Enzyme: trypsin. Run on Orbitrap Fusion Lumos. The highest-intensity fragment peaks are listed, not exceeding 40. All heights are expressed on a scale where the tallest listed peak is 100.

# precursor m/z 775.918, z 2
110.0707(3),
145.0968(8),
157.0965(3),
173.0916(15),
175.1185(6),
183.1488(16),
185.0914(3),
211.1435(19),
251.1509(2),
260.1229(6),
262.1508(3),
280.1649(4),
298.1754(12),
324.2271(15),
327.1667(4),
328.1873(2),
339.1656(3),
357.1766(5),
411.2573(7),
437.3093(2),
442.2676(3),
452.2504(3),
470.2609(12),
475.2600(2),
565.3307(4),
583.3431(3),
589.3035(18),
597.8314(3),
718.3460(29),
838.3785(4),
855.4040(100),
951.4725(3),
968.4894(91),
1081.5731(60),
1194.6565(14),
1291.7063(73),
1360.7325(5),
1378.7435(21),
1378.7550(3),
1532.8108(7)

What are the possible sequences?
TASPIILHENNVSR
Confidence: 99%

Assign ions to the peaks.
y1 (175.1185), y2 (262.1508), y4 (475.2600), y5 (589.3035), y6 (718.3460), y7 (855.4040), y8 (968.4894), y9 (1081.5731), y10 (1194.6565), y10²⁺ (597.8314), y11 (1291.7063), y12 (1378.7435), b2 (173.0916), b3 (260.1229), b4 (357.1766), b5 (470.2609), b6 (583.3431), y7-NH3 (838.3785), y12-H2O (1360.7325), b4-H2O (339.1656), b5-H2O (452.2504), b6-H2O (565.3307), a2 (145.0968), a5 (442.2676), int SP-CO (157.0965), int PI-CO (183.1488), int SP (185.0914), int PI (211.1435), int LH (251.1509), int SPI-H2O (280.1649), int SPI (298.1754), int PII (324.2271), int SPII (411.2573), int PIIL (437.3093), imm(H) (110.0707)

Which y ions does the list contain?
y1, y2, y4, y5, y6, y7, y8, y9, y10, y11 and y12.